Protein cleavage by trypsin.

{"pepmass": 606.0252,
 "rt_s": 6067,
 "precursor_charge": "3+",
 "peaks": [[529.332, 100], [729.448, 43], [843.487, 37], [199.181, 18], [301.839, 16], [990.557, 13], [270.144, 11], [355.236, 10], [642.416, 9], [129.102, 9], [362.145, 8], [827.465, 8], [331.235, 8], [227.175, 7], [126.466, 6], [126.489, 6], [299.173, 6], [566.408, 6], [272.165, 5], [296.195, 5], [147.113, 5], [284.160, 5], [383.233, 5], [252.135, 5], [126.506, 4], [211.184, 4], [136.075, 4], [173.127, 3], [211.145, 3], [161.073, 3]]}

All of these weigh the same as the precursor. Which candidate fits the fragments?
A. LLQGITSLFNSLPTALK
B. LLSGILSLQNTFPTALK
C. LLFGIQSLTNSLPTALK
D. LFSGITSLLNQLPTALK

LLQGITSLFNSLPTALK (A).

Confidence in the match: almost certain, 99%
Marked peaks: {"y1-H2O": 129.102, "y1": 147.113, "a2": 199.181, "int(LP)": 211.145, "b2": 227.175, "int(PTA-H2O)": 252.135, "int(PTA)": 270.144, "int(LQG)": 299.173, "y3": 331.235, "b3": 355.236, "y5": 529.332, "y6": 642.416, "y7": 729.448, "y8": 843.487, "y9": 990.557}